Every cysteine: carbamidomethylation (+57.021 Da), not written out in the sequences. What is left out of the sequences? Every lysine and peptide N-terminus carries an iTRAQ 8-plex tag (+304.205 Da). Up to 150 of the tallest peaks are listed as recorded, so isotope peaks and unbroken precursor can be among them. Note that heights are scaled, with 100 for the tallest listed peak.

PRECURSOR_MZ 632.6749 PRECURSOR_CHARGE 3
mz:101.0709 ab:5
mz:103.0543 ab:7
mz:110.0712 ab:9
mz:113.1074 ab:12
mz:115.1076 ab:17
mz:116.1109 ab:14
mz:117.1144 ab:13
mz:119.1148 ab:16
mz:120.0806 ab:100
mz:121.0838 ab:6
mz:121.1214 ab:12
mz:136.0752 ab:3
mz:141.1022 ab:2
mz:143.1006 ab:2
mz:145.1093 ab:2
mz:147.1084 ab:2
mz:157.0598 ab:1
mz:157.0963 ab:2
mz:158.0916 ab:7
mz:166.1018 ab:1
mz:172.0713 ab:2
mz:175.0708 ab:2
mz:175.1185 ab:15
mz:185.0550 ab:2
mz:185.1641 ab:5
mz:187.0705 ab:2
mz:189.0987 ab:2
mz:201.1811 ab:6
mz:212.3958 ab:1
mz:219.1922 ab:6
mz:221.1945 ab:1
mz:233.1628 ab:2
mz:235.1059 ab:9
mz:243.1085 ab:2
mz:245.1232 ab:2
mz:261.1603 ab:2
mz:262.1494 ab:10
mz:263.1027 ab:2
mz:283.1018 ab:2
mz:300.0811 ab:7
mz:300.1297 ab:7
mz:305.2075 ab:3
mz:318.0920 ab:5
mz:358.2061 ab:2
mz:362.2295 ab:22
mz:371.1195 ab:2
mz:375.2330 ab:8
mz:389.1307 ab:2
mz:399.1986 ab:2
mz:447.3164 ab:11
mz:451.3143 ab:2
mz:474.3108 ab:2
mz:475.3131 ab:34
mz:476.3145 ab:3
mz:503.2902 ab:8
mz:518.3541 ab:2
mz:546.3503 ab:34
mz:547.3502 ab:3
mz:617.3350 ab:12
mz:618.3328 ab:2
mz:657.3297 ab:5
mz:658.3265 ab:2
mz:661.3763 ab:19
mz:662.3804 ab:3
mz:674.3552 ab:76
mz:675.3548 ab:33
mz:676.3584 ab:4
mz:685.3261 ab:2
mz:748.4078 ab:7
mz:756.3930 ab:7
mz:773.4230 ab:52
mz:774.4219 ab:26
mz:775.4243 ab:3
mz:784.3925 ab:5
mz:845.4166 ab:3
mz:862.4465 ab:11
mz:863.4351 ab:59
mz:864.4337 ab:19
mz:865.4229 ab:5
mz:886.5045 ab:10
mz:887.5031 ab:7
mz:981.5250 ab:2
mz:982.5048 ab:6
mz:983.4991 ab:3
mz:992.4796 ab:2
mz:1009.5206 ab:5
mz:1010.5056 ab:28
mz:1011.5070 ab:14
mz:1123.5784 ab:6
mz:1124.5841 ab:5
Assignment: GLAN[Deamidated]SDFLVGNQLSR, 99%
Modified residues: deamidation on N4
Chemical formula: C75[13C]7H134N23[15N]O27
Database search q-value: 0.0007
Protein: glutathione transferase (A1E2D1)
Location: 69-83
Taxon: Ctenopharyngodon idella
Neutral mass: 1895.003 Da
Residues whose order the peaks leave open: none
Fragment matches: 175.1185 y1, 262.1494 y2, 375.2330 y3, 503.2902 y4, 617.3350 y5, 674.3552 y6, 773.4230 y7, 886.5045 y8, 362.2295 b1, 475.3131 b2, 546.3503 b3, 661.3763 b4, 748.4078 b5, 863.4351 b6, 1010.5056 b7, 1123.5784 b8, 158.0916 y1-NH3, 245.1232 y2-NH3, 358.2061 y3-NH3, 657.3297 y6-NH3, 756.3930 y7-NH3, 845.4166 b6-H2O, 992.4796 b7-H2O, 447.3164 a2, 518.3541 a3, 982.5048 a7, 157.0963 internal VG, 172.0713 internal GN, 187.0705 internal AN[Deamidated], 233.1628 internal FL-CO, 235.1059 internal DF-CO, 243.1085 internal NQ, 261.1603 internal FL, 263.1027 internal DF, 300.0811 internal N[Deamidated]SD-H2O, 300.1297 internal GNQ, 318.0920 internal N[Deamidated]SD, 389.1307 internal AN[Deamidated]SD, 399.1986 internal VGNQ, 101.0709 Imm-Q, 113.1074 tag reporter, 115.1076 tag reporter, 116.1109 tag reporter, 117.1144 tag reporter, 119.1148 tag reporter, 121.1214 tag reporter, 476.3145 b2 M+1, 547.3502 b3 M+1, 618.3328 y5 M+1, 662.3804 b4 M+1, 675.3548 y6 M+1, 676.3584 y6 M+2, 774.4219 y7 M+1, 775.4243 y7 M+2, 864.4337 b6 M+1, 887.5031 y8 M+1, 1011.5070 b7 M+1, 1124.5841 b8 M+1

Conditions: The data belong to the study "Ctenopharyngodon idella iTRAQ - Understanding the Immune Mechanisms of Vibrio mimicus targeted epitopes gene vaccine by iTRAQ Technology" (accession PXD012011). This one is from Ctenopharyngodon idella. Digestion was done with trypsin. These spectra were measured on Q Exactive.